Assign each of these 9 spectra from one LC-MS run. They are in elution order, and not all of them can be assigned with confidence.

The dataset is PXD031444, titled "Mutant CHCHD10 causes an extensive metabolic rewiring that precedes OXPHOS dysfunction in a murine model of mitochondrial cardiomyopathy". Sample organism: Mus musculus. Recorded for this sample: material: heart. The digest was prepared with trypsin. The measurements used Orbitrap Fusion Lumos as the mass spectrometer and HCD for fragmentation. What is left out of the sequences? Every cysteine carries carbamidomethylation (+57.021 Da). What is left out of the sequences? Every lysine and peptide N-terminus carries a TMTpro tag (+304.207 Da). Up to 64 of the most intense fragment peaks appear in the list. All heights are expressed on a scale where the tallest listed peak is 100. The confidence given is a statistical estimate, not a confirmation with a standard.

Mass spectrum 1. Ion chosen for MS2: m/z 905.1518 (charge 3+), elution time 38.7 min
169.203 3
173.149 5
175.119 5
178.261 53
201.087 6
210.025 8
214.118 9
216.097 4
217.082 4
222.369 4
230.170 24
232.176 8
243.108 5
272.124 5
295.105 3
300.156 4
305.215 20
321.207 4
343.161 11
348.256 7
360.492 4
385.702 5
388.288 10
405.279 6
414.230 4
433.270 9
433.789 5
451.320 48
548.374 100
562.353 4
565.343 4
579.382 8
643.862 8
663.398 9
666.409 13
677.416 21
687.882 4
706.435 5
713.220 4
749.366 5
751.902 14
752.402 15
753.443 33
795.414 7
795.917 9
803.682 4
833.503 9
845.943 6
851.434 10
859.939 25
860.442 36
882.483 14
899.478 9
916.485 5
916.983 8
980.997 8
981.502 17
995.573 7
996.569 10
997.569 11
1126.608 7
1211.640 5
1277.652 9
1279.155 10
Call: QKYEESQ[+0.9840]SELESSQK
Certainty: probable
Lower-ranked matches: -
Matched peaks:
mz,ion
451.320,y1
860.442,b9 2+ M+1
753.443,y4
859.939,b9 2+
305.215,intact tag
981.502,b11 2+ M+1
752.402,b7 2+ M+1
882.483,y5
751.902,b7 2+
666.409,y3
851.434,b9-NH3 2+
899.478,p-NH3 3+
433.270,b1
795.917,b8 2+ M+1
643.862,b5 2+
980.997,b11 2+
579.382,y2
916.983,b10 2+ M+1
795.414,b8 2+
995.573,y6
405.279,a1
1211.640,y8
916.485,b10 2+
562.353,y2-NH3

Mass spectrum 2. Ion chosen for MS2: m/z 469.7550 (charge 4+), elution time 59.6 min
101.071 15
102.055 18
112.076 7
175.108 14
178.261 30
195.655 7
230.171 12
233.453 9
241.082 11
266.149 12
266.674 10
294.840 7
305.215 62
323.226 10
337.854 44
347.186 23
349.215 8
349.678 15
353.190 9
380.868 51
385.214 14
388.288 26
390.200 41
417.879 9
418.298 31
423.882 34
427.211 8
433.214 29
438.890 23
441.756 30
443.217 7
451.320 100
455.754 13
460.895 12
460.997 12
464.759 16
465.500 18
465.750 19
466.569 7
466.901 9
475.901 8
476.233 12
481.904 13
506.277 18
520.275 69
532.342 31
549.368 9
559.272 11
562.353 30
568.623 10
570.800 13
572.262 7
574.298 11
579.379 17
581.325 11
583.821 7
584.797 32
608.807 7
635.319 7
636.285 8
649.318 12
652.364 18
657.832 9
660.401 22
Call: LNQVLEEEQK + a calcium ion in place of two protons (+37.947 Da) (site open)
Certainty: probable
Lower-ranked matches: -
Matched peaks:
mz,ion
451.320,y1
305.215,intact tag
418.298,b1
532.342,b2
562.353,y2-NH3
660.401,b3
465.750,p-NH3 4+ M+1
102.055,imm(E)
465.500,p-NH3 4+
579.379,y2
101.071,imm(Q)
559.272,y6 2+
608.807,y7 2+

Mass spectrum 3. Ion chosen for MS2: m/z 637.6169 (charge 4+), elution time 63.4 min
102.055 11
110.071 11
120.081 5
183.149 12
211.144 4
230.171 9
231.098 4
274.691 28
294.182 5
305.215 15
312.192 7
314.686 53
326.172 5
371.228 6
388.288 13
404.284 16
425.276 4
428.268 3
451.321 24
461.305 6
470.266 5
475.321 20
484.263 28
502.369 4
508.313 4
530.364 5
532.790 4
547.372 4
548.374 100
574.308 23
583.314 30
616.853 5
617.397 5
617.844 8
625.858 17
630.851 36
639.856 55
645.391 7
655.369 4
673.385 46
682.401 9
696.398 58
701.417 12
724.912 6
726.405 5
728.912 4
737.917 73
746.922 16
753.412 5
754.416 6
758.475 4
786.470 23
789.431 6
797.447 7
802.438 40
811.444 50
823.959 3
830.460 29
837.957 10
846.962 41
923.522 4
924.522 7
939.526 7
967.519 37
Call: VAPEEHPTLLTEAPLN[-17.0265]PK
Certainty: favoured
Lower-ranked matches: -
Matched peaks:
mz,ion
548.374,y2
737.917,b11-H2O 2+
696.398,b10 2+
639.856,b9 2+
314.686,y3-NH3 2+
811.444,b12 2+
846.962,b13 2+
802.438,b12-H2O 2+
967.519,b6
630.851,b9-H2O 2+
583.314,b8 2+
830.460,b5
274.691,y2 2+
484.263,b6 2+
451.321,y1
574.308,b8-H2O 2+
475.321,b2
746.922,b11 2+
404.284,b1
305.215,intact tag
701.417,b4
183.149,internal PL-CO
110.071,imm(H)
102.055,imm(E)
837.957,b13-H2O 2+
939.526,a6
312.192,internal PTL
645.391,y3
371.228,y4-NH3 2+
294.182,internal PTL-H2O
530.364,y2-H2O
532.790,b7 2+
758.475,y4
211.144,internal PL
425.276,internal PTLL
231.098,internal TE
655.369,internal PTLLTE
428.268,y5 2+

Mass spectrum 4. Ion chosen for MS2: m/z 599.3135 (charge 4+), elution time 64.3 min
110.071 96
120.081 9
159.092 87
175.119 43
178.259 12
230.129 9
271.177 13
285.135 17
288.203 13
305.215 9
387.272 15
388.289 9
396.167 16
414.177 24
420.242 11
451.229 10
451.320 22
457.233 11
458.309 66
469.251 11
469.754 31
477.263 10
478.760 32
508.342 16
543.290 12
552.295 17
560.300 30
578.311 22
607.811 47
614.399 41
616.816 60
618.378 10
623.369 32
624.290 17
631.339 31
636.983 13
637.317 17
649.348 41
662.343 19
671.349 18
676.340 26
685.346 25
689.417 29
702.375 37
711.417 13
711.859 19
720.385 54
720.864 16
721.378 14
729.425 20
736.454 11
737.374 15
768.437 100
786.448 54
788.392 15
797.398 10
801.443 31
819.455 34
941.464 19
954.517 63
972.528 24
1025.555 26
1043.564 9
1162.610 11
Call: unknown

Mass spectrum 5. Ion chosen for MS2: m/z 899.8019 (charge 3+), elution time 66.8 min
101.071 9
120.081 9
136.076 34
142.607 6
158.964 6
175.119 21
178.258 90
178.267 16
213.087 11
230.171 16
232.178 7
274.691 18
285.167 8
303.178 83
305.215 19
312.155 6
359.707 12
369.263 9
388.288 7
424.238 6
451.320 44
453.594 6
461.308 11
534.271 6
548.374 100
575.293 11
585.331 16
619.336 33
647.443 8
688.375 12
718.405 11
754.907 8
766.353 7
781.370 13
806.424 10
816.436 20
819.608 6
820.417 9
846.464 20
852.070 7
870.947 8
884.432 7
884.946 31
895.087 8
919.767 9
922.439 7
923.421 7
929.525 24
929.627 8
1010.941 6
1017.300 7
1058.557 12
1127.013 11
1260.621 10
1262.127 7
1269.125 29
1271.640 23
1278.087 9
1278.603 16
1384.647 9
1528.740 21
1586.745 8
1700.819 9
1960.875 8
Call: KMEGDLN[-17.0265]EMEIQLSQANR
Certainty: favoured
Lower-ranked matches: -
Matched peaks:
mz,ion
884.946,b10 2+
929.525,y8
175.119,y1
1528.740,y13
816.436,y7
305.215,intact tag
585.331,b5 2+
688.375,y6
1058.557,y9
575.293,y5
1700.819,y15
820.417,b9 2+
369.263,b1 2+
101.071,imm(Q)
1960.875,y17
754.907,b8 2+
1262.127,b17 2+

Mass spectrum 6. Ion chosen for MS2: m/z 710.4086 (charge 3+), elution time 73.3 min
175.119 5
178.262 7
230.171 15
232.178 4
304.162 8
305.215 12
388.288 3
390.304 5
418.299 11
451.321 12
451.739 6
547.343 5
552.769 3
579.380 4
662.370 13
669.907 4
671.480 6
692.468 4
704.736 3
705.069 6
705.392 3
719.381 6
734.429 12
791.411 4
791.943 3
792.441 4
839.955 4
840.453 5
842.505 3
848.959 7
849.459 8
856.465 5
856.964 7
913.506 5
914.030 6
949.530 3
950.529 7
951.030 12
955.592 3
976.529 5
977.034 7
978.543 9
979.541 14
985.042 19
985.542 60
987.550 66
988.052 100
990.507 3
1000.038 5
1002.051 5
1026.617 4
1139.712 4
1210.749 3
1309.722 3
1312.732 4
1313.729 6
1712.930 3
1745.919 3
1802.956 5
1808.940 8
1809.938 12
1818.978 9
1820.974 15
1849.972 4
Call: unidentified

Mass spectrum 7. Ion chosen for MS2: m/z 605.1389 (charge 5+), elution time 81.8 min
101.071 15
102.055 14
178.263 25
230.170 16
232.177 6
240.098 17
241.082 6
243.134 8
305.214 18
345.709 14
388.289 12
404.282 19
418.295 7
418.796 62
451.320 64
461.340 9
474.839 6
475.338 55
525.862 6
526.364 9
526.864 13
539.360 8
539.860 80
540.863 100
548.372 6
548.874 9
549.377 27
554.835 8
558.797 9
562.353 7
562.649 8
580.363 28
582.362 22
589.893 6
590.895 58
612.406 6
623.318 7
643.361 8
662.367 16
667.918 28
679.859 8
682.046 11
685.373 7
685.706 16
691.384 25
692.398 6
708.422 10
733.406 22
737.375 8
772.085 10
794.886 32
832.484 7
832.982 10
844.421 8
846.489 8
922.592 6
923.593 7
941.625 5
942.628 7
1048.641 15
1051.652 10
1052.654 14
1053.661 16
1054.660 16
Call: VKLEQQVDDLEGSLEQEK with a sodium ion in place of a proton (+21.982 Da); the site is not settled
Certainty: probable
Lower-ranked matches: -
Matched peaks:
mz,ion
539.860,b4 2+
451.320,y1
418.796,b2 2+
475.338,b3 2+
794.886,y11 2+
580.363,y2
667.918,b6 2+
404.282,b1
305.214,intact tag
101.071,imm(Q)
102.055,imm(E)
345.709,y3-H2O 2+
708.422,y3
832.982,b9 2+ M+1
243.134,internal LE
679.859,y9 2+
737.375,y10 2+
844.421,y12 2+
832.484,b9 2+
623.318,y8 2+
562.353,y2-H2O

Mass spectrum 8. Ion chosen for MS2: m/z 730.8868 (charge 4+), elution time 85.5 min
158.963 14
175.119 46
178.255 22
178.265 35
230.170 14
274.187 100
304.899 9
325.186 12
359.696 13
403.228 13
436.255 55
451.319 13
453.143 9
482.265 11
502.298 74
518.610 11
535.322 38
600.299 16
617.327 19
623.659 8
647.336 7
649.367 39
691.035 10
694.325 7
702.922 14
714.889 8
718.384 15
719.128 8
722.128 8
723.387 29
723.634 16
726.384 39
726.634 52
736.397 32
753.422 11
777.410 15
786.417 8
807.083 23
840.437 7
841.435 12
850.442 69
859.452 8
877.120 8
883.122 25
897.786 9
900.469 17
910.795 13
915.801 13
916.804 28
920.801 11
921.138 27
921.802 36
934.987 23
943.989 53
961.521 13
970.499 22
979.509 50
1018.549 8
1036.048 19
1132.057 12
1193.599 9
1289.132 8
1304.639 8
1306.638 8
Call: MVNSNLASVEELKEIDVEVR with a calcium ion in place of two protons (+37.947 Da) (unlocalised)
Certainty: probable
Lower-ranked matches: -
Matched peaks:
mz,ion
274.187,y2
502.298,y4
850.442,b5
436.255,b1
943.989,y13 2+
726.634,p-NH3 4+
979.509,y14 2+
175.119,y1
726.384,p-H2O 4+
649.367,b3
535.322,b2
736.397,b4
934.987,y13-H2O 2+
970.499,y14-H2O 2+
1036.048,y15 2+
617.327,y5
900.469,y12 2+
600.299,y5-NH3
718.384,b4-H2O
777.410,y10-H2O 2+
702.922,y9 2+
403.228,y3
841.435,y7-H2O
691.035,y15 3+
1193.599,y18 2+
859.452,y7
786.417,y10 2+

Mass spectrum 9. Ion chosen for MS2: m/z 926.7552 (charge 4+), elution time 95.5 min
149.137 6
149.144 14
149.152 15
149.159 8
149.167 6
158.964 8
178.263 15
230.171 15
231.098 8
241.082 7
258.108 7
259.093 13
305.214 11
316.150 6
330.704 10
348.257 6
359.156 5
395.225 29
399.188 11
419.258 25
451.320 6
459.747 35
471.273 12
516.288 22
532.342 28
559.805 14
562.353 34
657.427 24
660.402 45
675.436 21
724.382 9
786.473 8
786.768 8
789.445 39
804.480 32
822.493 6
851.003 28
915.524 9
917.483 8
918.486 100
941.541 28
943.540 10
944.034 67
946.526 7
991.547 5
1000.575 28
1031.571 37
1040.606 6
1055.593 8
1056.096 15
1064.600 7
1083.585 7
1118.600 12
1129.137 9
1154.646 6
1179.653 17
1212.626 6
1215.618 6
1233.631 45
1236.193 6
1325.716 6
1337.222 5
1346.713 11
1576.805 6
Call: NLQEEISDLTEQLGEGGKNVHELE[-18.0106]K
Certainty: probable
Lower-ranked matches: -
Matched peaks:
mz,ion
918.486,b5
944.034,y12 2+
660.402,b3
1233.631,b8
789.445,b4
1031.571,b6
562.353,y2
804.480,y4
532.342,b2
941.541,y5
1000.575,y13 2+
851.003,y10 2+
419.258,b1
657.427,y3-H2O
675.436,y3
1179.653,y16 2+
1056.096,y14-NH3 2+
259.093,internal EE
1118.600,b7
471.273,y5 2+
305.214,intact tag
1346.713,b9
915.524,y11 2+
231.098,internal TE
786.768,y16 3+
1055.593,y14-H2O 2+
786.473,y4-H2O
1064.600,y14 2+
258.108,internal QE
241.082,internal EE-H2O
451.320,y1
822.493,y9 2+
316.150,internal ISD
1215.618,b8-H2O
1154.646,y7
1576.805,b11
1236.193,y17 2+
1040.606,y6
1337.222,y19 2+
359.156,internal TEQ